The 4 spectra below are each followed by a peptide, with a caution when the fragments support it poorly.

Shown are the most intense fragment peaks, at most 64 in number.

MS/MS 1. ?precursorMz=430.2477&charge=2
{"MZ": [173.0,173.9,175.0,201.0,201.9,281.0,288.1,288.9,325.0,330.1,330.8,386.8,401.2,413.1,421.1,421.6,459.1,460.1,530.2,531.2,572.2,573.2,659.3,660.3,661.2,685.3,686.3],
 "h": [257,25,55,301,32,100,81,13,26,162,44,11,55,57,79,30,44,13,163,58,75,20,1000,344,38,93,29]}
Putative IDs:
1. ISLEELR (very low)
2. SIEERIL (very low)
3. SLEERII (very low)
Measured neutral mass: 858.481 Da
Fragment annotation, assuming the first:
659.3  y5
660.3  y5 13C
201.0  b2
173.0  a2
330.1  y5++
685.3  b6
288.1  y2
421.1  prec-H2O++
572.2  b5
175.0  y1
686.3  b6 13C
573.2  b5 13C

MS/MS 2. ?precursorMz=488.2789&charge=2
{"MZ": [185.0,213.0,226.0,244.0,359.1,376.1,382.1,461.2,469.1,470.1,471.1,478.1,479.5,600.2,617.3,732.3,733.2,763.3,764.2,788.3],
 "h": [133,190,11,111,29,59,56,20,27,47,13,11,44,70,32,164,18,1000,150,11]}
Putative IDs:
1. LVYIQDPK (very high)
Chemical formula: C46H74N10O13
Precursor error: -0.4 ppm
Measured neutral mass: 974.543 Da
Order not shown by the fragments: L1-V2, I4-Q5, P7-K8
Fragment annotation:
763.3  y6
213.0  b2
732.3  b6
764.2  y6 13C
185.0  a2
244.0  y2
376.1  b3
382.1  y6++
470.1  y4-NH3
617.3  b5
359.1  y3
469.1  y4-H2O
733.2  b6 13C
471.1  y4-NH3 13C
226.0  y2-H2O

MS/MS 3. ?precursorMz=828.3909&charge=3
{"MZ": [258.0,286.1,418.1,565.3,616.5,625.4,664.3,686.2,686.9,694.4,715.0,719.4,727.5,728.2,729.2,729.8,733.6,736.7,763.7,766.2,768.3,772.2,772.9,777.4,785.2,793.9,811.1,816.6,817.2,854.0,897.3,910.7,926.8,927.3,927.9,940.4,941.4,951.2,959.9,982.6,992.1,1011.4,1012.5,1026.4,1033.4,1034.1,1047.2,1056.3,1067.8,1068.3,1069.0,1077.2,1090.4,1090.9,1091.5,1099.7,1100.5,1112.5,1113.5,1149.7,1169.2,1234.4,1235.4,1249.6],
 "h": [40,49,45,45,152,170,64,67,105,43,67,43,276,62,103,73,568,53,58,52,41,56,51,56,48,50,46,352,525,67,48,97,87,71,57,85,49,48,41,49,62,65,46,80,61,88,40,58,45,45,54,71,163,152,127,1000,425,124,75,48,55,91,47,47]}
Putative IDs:
1. WVSEEHEEAHHTAYLVFSPSK (very high)
Chemical formula: C113H159N29O35
Precursor error: -1.8 ppm
Measured neutral mass: 2482.151 Da
Order not shown by the fragments: W1-V2, S3-E5, A9-H10, S18-K21
Fragment annotation:
1099.7  y19++
733.6  y19+++
727.5  y19-H2O+++ or b12-H2O++
625.4  y11++
1090.4  y19-H2O++
616.5  y11-H2O++
1112.5  y10
729.2  y13++
910.7  b15++
1234.4  b10
926.8  y16++
940.4  y8
1026.4  b8
1113.5  y10 13C
854.0  b14++
686.2  b11++
1011.4  y9
664.3  y6
1033.4  b17++
777.4  y7
772.2  b13++
736.7  b12++
793.9  y14++
941.4  y8 13C
286.1  b2
897.3  b7
1249.6  y11
1235.4  b10 13C
1012.5  y9 13C
418.1  y4
565.3  y5
768.3  b6
959.9  b16++

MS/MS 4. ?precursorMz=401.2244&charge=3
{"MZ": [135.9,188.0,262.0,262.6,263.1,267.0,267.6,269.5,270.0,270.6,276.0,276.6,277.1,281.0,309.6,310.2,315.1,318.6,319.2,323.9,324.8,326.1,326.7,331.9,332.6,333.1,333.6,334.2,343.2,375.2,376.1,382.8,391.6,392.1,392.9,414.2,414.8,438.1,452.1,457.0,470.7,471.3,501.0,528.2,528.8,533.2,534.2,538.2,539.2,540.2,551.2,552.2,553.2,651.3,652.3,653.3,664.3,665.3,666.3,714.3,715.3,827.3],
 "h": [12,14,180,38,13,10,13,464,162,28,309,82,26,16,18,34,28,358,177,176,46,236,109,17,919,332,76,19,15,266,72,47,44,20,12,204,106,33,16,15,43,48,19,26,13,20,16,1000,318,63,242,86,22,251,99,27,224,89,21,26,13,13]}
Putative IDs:
1. SNHVLIYLDK (very high)
Chemical formula: C55H88N14O16
Precursor error: +0.9 ppm
Measured neutral mass: 1200.651 Da
Order not shown by the fragments: S1-V4
Fragment annotation:
538.2  y4
332.6  b6++
269.5  y4++
539.2  y4 13C
276.0  b5++
375.2  y3
651.3  y5
551.2  b5
326.1  y5++
664.3  b6
414.2  b7++
262.0  y2
323.9  b6-H2O++
652.3  y5 13C
665.3  b6 13C
552.2  b5 13C
376.1  y3 13C
382.8  y6++
470.7  b8++
438.1  b4
528.2  b9++

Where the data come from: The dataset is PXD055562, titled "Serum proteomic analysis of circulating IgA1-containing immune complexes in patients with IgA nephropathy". The sample was taken from Homo sapiens. Proteolysis was carried out with trypsin. Tandem mass spectra were obtained on LTQ Orbitrap Velos. Expect fragment mass errors of up to 0.5 m/z.